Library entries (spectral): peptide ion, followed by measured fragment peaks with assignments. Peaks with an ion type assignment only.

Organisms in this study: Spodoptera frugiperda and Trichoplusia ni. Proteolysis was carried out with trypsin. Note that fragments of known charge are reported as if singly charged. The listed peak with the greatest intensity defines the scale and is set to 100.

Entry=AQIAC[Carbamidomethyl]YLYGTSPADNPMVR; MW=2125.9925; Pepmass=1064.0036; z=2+
- (133.043, 10) C(cam) immonium
- (136.076, 12) Y immonium
- (175.119, 30) y1
- (183.077, 16) b2-NH3
- (200.103, 84) b2
- (232.075, 15) internal AC[Carbamidomethyl]
- (242.150, 12) internal QI
- (296.108, 8) internal C[Carbamidomethyl]Y-CO
- (313.187, 37) b3
- (324.101, 12) internal C[Carbamidomethyl]Y
- (345.159, 11) internal IAC[Carbamidomethyl]
- (367.200, 10) b4-NH3
- (384.224, 13) b4
- (395.139, 22) internal AC[Carbamidomethyl]Y
- (437.185, 16) internal C[Carbamidomethyl]YL
- (502.280, 33) y4
- (508.215, 14) internal IAC[Carbamidomethyl]Y
- (599.297, 8) y5-NH3
- (616.323, 100) y5
- (707.314, 9) b6
- (899.441, 47) y8
- (986.473, 36) y9
- (1087.519, 20) y10
- (1144.542, 90) y11
- (1307.605, 77) y12
- (1420.690, 35) y13
- (1583.752, 19) y14
- (1743.786, 14) y15
- (1814.826, 9) y16
//
Estimated confidence: 99%